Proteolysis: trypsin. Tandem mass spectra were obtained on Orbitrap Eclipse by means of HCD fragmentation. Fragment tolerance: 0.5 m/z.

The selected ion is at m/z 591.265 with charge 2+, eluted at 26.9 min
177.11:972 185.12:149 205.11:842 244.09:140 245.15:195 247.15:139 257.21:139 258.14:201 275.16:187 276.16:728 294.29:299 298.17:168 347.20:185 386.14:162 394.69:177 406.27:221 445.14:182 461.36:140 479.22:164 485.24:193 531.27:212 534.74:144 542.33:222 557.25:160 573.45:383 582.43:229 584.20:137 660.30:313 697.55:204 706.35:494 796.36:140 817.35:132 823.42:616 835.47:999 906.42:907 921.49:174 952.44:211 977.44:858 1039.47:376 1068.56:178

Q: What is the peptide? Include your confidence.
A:
- GFAAENDAMQK, confident

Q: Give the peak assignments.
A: {"y2": 275.16, "y3": 406.27, "y6": 706.35, "y7": 835.47, "y8": 906.42, "y9": 977.44, "b2": 205.11, "b3": 276.16, "b4": 347.20, "y2-H2O": 257.21, "y7-H2O": 817.35, "a2": 177.11, "b3-H2O or y2-NH3": 258.14, "precursor-H2O++": 582.43}

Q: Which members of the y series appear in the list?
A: y2, y3, y6, y7, y8 and y9.

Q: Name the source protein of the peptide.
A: DNA excision repair protein ERCC-6-like (Ercc6l, Q8BHK9), residues 836 to 846.

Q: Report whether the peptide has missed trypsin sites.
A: No missed cleavages.